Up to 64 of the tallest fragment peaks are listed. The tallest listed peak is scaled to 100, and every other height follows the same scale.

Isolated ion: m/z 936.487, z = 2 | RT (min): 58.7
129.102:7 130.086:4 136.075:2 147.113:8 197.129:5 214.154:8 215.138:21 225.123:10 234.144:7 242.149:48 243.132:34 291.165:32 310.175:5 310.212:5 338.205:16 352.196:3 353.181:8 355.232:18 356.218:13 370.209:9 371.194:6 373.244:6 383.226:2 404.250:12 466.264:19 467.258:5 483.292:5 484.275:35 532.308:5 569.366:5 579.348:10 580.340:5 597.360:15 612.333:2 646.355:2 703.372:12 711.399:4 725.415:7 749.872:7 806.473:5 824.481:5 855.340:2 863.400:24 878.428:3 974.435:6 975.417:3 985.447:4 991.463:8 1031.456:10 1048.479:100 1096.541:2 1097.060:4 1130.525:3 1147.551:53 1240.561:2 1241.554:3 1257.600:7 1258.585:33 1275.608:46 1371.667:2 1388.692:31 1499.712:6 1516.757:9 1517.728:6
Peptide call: EIIQIQVGQC(cam)GNQIGSK
Confidence in the match: very high
Mods: carbamidomethylation on C10; Calculated monoisotopic mass: 1870.9571 Da; Intensity explained: 90%; Bond coverage: 15 of 16; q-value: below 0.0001; Protein match: Tubulin beta chain (100116454, A0A7M7G2J8); Residues: 3-19; Observed mass: 1870.959 Da; Stretches of unproven order: E1-I2
Ions assigned:
m/z 129.10: y(1)-H2O
m/z 130.09: y(1)-NH3
m/z 147.11: y(1)
m/z 214.15: internal IQ-CO
m/z 215.14: a(2)
m/z 225.12: b(2)-H2O
m/z 234.14: y(2)
m/z 242.15: internal IQ
m/z 243.13: b(2)
m/z 291.17: y(3)
m/z 338.21: b(3)-H2O
m/z 355.23: internal IIQ
m/z 356.22: b(3)
m/z 370.21: internal QIQ
m/z 404.25: y(4)
m/z 466.26: b(4)-H2O
m/z 483.29: internal IQIQ
m/z 484.28: b(4)
m/z 532.31: y(5)
m/z 569.37: a(5)
m/z 579.35: b(5)-H2O
m/z 580.34: b(5)-NH3
m/z 597.36: b(5)
m/z 646.36: y(6)
m/z 703.37: y(7)
m/z 725.42: b(6)
m/z 749.87: y(14)-H2O^2
m/z 806.47: b(7)-H2O
m/z 824.48: b(7)
m/z 863.40: y(8)
m/z 974.44: y(9)-NH3
m/z 991.46: y(9)
m/z 1031.46: y(10)-NH3
m/z 1048.48: y(10)
m/z 1130.53: y(11)-NH3
m/z 1147.55: y(11)
m/z 1257.60: y(12)-H2O
m/z 1258.59: y(12)-NH3
m/z 1275.61: y(12)
m/z 1371.67: y(13)-NH3
m/z 1388.69: y(13)
m/z 1499.71: y(14)-NH3
m/z 1516.76: y(14)

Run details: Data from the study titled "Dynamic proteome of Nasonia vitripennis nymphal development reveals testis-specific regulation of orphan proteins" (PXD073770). Material from Nasonia vitripennis was analysed. Proteins were cut into peptides with trypsin. Spectrometer: Q Exactive HF.